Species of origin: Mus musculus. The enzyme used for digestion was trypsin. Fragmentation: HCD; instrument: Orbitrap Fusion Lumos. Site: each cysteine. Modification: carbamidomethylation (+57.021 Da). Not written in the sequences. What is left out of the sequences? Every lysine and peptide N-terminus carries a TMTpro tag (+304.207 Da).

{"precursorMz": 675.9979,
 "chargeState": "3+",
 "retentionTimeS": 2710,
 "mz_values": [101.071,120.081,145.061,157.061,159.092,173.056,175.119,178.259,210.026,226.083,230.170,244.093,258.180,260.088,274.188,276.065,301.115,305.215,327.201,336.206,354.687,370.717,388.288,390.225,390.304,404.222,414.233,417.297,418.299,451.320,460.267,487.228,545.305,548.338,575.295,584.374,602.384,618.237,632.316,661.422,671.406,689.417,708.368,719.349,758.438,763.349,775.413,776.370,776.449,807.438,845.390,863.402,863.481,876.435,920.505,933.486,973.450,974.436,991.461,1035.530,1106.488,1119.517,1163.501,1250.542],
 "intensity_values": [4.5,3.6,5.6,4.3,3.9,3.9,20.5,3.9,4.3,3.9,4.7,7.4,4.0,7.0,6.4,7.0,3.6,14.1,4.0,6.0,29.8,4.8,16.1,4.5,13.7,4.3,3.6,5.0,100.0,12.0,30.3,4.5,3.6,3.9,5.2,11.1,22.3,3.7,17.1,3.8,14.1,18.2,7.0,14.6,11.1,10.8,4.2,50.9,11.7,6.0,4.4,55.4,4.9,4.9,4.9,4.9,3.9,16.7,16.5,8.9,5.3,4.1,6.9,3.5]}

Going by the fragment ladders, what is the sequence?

The precursor m/z of 675.9979 at charge 3+ translates to a neutral mass of 2024.972 Da.

y series, reading in from the C-terminus, initial value water plus a proton (19.018):
y1 175.119: +156.101 = R
y2 274.188: +99.069 = V
y3 460.267: +186.079 = W
y4 575.295: +115.028 = D
y5 632.316: +57.021 = G
y6 719.349: +87.033 = S
y7 776.370: +57.021 = G
y8 863.402: +87.032 = S
y9 991.461: +128.059 = Q
y10 1106.488: +115.027 = D
y11 1163.501: +57.013 = G
y12 1250.542: +87.041 = S
Remaining mass between the last y ion and MH+: 775.44 = a stretch that the mass alone does not identify

Start at 1.007 (a proton) and follow the b series from the N-terminus:
b1 418.299: +417.292 = L/I with the terminal +304.21
b3 602.384: +184.085 = maybe P + S; order not shown
b4 689.417: +87.033 = S
b5 776.449: +87.032 = S
b6 863.481: +87.032 = S
b7 920.505: +57.024 = G
b8 1035.530: +115.025 = D

Reading, N- to C-terminus: L<gap 184.085>SSSGDQSGSGDWVR (unresolved stretches are given as masses). L = Leu or Ile.

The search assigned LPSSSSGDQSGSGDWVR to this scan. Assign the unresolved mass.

The gap of 184.085 is PS, calculated 184.085.
The peptide's calculated mass is 2024.972 Da.

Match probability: 99%
What each peak is: 101.071 -> imm(Q); 145.061 -> int SG; 159.092 -> imm(W); 173.056 -> int GD; 175.119 -> y1; 244.093 -> int DQ; 260.088 -> int SGD; 274.188 -> y2; 301.115 -> int GDQ; 305.215 -> whole tag; 390.304 -> a1; 418.299 -> b1; 460.267 -> y3; 487.228 -> y9-18^2+; 575.295 -> y4; 584.374 -> b3-18; 602.384 -> b3; 632.316 -> y5; 661.422 -> a4; 671.406 -> b4-18; 689.417 -> b4; 719.349 -> y6; 758.438 -> b5-18; 776.370 -> y7; 776.449 -> b5; 845.390 -> y8-18; 863.402 -> y8; 863.481 -> b6; 920.505 -> b7; 973.450 -> y9-18; 974.436 -> y9-17; 991.461 -> y9; 1035.530 -> b8; 1106.488 -> y10; 1163.501 -> y11; 1250.542 -> y12